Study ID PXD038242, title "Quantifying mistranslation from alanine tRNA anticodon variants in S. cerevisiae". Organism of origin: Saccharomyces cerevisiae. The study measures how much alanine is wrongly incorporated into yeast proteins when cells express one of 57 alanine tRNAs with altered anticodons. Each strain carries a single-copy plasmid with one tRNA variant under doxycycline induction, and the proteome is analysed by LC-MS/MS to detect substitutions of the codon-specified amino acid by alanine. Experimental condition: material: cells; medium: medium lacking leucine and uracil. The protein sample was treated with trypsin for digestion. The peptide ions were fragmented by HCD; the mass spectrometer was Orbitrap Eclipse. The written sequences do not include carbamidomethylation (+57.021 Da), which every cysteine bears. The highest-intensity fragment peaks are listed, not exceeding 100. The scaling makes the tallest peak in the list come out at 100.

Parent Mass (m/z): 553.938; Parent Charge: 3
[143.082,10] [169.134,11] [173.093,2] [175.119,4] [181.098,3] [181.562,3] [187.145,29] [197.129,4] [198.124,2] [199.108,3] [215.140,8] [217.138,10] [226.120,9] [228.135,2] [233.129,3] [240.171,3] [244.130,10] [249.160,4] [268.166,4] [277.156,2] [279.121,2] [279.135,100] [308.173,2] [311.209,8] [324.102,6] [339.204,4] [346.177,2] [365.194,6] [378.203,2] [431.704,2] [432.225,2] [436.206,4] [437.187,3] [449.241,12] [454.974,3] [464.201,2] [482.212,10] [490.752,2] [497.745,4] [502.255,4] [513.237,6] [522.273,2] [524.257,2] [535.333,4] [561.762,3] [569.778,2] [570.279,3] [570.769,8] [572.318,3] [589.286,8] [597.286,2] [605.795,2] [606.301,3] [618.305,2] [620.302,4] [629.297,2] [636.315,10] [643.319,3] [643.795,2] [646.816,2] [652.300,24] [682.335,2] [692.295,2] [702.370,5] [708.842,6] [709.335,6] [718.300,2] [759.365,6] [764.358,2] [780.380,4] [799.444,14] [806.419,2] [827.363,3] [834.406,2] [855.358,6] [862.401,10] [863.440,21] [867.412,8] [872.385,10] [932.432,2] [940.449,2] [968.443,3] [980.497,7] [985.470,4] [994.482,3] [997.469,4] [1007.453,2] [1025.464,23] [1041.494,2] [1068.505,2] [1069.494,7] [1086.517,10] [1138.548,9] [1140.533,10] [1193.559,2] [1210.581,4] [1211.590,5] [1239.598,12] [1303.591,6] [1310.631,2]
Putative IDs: {"AATLYCLSHGHK[Acetyl]PY": "very strong"}
Mods: acetylation on K12
Chemical formula: C75H110N20O21S
Theoretical neutral mass: 1658.7875 Da
Backbone bonds with an ion: 10 of 13
Organism: Saccharomyces cerevisiae
Measured neutral mass: 1658.792 Da
Explained peaks:
- y2+, 279.14
- y10++, 652.30
- y3+, 449.24
- b2+, 143.08
- y9+, 1140.53
- b3+, 244.13
- b3-H2O+, 226.12
- y9++, 570.77
- y7+, 867.41
- y8+, 980.50
- y11++, 708.84
- y10+, 1303.59
- GHK[Acetyl] internal, 365.19
- y12++, 759.37
- y6+, 780.38
- b4-H2O+, 339.20
- HGHK[Acetyl] internal, 502.26
- y5+, 643.32
- LYC internal, 437.19
- y9-H2O++, 561.76
- b12-H2O++, 682.34
- b11-H2O++, 597.29
- b11-H2O+, 1193.56
- TLY internal, 378.20
- y8++, 490.75